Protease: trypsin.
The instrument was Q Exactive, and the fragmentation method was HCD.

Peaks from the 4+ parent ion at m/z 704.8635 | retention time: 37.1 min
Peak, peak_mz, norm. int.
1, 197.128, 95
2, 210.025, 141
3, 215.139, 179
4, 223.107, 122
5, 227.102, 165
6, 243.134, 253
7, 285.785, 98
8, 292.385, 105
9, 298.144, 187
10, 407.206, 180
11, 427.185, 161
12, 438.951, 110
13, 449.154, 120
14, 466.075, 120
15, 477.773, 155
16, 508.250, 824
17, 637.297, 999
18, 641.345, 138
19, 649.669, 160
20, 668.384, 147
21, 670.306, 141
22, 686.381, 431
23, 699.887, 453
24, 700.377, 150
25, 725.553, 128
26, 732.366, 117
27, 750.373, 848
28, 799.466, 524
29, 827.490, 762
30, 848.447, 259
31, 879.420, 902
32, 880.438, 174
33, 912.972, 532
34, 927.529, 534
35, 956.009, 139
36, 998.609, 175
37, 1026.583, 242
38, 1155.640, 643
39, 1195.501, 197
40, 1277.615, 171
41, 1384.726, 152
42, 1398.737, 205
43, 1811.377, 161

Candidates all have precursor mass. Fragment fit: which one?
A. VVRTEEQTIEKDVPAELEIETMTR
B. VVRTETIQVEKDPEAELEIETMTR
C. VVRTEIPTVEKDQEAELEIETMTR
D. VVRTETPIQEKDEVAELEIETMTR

B; VVRTETIQVEKDPEAELEIETMTR. Match counts for b and y ions: 7 for A, 14 for B, 7 for C and 8 for D.

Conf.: high
Annotated peaks: 197.128 is internal TI-18, 215.139 is internal TI, 227.102 is internal PE, 243.134 is internal EL, 407.206 is y3, 508.250 is y4, 637.297 is y5, 668.384 is b6-18, 686.381 is b6, 699.887 is b12(2+), 732.366 is y6-18, 750.373 is y6, 799.466 is b7, 848.447 is b15(2+), 879.420 is y7, 912.972 is b16(2+), 927.529 is b8, 1026.583 is b9, 1155.640 is b10, 1398.737 is b12